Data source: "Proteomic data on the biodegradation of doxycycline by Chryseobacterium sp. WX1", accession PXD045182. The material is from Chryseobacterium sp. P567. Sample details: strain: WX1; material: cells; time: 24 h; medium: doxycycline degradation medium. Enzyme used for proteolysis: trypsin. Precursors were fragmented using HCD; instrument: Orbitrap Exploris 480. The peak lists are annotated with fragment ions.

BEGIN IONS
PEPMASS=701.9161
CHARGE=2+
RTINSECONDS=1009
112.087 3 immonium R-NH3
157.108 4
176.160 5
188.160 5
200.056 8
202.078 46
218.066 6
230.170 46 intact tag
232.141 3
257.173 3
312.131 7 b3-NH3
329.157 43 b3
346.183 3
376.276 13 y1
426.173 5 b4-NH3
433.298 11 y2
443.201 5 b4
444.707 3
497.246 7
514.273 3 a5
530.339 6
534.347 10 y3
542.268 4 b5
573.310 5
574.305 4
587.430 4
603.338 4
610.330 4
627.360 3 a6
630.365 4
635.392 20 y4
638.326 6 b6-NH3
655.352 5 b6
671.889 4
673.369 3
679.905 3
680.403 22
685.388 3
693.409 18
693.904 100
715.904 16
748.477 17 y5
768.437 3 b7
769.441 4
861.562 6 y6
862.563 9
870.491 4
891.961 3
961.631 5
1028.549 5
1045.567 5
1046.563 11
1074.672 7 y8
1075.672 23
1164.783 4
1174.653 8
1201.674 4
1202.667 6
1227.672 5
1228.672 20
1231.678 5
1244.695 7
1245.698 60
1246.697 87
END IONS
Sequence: RGDNVIITTGK[+229.1629]
Certainty: 99%
PTMs: a TMT 6/10/11-plex tag on K11 | Formula: C57[13C]4H108N17[15N]O19 | Monoisotopic mass: 1401.8143 Da | Error: +2.4 ppm | Explained intensity: 28% | Cleavages seen: 8 of 10 | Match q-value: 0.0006 | From protein: Large ribosomal subunit protein uL24 (rplX, A0A1Z3W7E4) | Location: 8-18